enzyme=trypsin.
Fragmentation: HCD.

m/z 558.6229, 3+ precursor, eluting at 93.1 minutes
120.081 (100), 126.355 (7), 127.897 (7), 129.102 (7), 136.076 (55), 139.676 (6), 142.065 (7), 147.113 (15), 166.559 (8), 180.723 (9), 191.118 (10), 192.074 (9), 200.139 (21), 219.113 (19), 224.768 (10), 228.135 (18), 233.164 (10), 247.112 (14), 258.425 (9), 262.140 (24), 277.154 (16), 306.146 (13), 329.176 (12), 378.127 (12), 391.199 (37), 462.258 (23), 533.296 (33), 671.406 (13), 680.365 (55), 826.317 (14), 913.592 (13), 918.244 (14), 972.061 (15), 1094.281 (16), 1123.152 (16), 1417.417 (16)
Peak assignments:
120.081: imm(F)
136.076: imm(Y)
680.365: y6
391.199: b3
533.296: y5
262.140: y2
462.258: y4
200.139: a2
219.113: int(FA)
228.135: b2
277.154: int(LY)
147.113: y1
306.146: int(FAS)
191.118: int(FA-CO)
129.102: y1-H2O
Call: NLYLFDDIFASLDK (confidence 0.99)
Modified residues: none; Precursor mass error: +7.2 ppm; Share of listed intensity explained: 65%; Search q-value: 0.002; Order not fixed by the main ion series: N1-L2, L4-I8, S11-L12